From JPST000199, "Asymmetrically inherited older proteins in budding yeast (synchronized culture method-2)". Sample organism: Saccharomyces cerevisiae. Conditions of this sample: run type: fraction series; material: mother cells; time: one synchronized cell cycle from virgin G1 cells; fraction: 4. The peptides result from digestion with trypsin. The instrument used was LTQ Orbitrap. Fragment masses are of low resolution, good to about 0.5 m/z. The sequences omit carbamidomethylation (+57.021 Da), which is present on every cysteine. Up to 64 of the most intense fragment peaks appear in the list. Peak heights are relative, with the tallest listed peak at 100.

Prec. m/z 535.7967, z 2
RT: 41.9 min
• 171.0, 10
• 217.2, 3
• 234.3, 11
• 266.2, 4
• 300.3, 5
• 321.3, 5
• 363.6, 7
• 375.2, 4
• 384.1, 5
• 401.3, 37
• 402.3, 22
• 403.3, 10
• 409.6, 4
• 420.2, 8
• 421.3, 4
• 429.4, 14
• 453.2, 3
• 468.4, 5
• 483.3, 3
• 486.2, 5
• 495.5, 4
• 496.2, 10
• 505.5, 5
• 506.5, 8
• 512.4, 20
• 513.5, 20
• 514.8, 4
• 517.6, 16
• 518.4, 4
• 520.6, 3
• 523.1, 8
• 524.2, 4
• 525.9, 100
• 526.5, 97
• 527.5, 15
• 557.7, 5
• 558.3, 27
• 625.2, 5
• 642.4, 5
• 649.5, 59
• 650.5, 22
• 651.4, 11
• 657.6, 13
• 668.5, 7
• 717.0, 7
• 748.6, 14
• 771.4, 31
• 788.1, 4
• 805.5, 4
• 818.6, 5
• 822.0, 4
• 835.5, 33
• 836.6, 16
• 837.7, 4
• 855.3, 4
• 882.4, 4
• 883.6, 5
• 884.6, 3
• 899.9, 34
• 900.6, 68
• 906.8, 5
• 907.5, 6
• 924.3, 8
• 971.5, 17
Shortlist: {"VAENVEYLK(+6.02)": "99%"}
PTMs: a heavy SILAC label on K9
Monoisotopic mass: 1069.5751 Da
Mass error: +3.5 ppm
Bond coverage: 7 of 8
Taxon: Saccharomyces cerevisiae
Measured neutral mass: 1069.579 Da
Stretches of unproven order: L8-K9
Ions assigned:
* 171.0 = b_2
* 266.2 = y_2
* 300.3 = b_3
* 429.4 = y_3
* 496.2 = b_5-NH3
* 513.5 = b_5
* 526.5 = prec-H2O++
* 558.3 = y_4
* 625.2 = b_6-NH3
* 642.4 = b_6
* 657.6 = y_5
* 771.4 = y_6
* 805.5 = b_7
* 882.4 = y_7-H2O
* 883.6 = y_7-NH3
* 884.6 = y_7-NH3 13C
* 900.6 = y_7
* 971.5 = y_8